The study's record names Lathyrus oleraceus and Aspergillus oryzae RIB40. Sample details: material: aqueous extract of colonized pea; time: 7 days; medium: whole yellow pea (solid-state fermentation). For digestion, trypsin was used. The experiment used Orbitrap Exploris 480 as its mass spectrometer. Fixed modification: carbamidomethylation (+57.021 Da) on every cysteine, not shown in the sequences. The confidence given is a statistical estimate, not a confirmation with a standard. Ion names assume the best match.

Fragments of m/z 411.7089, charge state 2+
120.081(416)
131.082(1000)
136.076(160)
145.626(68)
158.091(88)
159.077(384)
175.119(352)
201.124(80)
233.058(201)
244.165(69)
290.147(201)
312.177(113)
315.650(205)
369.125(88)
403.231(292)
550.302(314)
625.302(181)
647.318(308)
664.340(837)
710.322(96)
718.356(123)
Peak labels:
120.08: F immonium
131.08: a2
158.09: y1-NH3
159.08: b2
175.12: y1
290.15: y2
403.23: y3
550.30: y4
647.32: y5-NH3
664.34: y5
718.36: y6-NH3
Peptide: SANFLDR, 0.99
Mods: none
Molecular formula: C35H55N11O12
Monoisotopic mass: 821.4032 Da
Precursor mass error: +0.1 ppm
Cleavages seen: 5 of 6
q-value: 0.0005
Protein match: DNA, SC005 (AO090005001484, Q2UPW2)
Residues: 599-605
Precursor neutral mass: 821.403 Da